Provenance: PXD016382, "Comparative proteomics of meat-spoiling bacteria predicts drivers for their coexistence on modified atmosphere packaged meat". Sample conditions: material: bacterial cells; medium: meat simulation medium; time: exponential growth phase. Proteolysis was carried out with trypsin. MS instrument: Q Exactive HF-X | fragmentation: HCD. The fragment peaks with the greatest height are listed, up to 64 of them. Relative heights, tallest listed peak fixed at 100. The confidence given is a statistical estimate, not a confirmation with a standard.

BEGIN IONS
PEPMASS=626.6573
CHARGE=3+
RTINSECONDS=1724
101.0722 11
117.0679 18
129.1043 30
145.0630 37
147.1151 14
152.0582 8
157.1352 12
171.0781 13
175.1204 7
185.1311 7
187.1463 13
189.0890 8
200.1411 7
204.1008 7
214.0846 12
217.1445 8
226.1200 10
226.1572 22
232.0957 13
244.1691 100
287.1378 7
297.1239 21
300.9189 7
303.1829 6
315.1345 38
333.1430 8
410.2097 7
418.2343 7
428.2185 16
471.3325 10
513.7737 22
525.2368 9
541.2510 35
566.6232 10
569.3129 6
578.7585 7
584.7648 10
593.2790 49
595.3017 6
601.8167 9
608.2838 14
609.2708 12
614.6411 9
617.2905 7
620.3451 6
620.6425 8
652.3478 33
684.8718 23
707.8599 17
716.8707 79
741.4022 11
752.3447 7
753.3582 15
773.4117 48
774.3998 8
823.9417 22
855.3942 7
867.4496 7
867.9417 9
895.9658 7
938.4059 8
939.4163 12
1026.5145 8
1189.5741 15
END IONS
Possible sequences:
#1 SGSTIETTM[Oxidation]RPDDKVPK (confident)
Modified residues: oxidation on M9
Elemental formula: C77H132N22O30S
Calculated mass: 1876.9200 Da
Error: +16.0 ppm
Intensity explained: 58%
Neutral mass: 1876.950 Da
Order not shown by the fragments: T8-D13, K14-V15
Ion assignments:
| m/z | ion |
|---|---|
| 117.0679 | a(2) |
| 129.1043 | y(1)-18 |
| 145.0630 | b(2) |
| 147.1151 | y(1) |
| 171.0781 | ST-18 internal |
| 189.0890 | ST internal |
| 204.1008 | a(3) |
| 214.0846 | b(3)-18 |
| 226.1572 | y(2)-18 |
| 232.0957 | b(3) |
| 244.1691 | y(2) |
| 315.1345 | b(4)-18 |
| 333.1430 | b(4) |
| 428.2185 | b(5)-18 |
| 471.3325 | y(4) |
| 601.8167 | y(10)(2+) |
| 620.3451 | y(11)-64(2+) |
| 652.3478 | y(11)(2+) |
| 684.8718 | y(12)-64(2+) |
| 707.8599 | y(12)-18(2+) |
| 716.8707 | y(12)(2+) |
| 773.4117 | y(13)(2+) |
| 823.9417 | y(14)(2+) |
| 867.4496 | y(15)(2+) |
| 895.9658 | y(16)(2+) |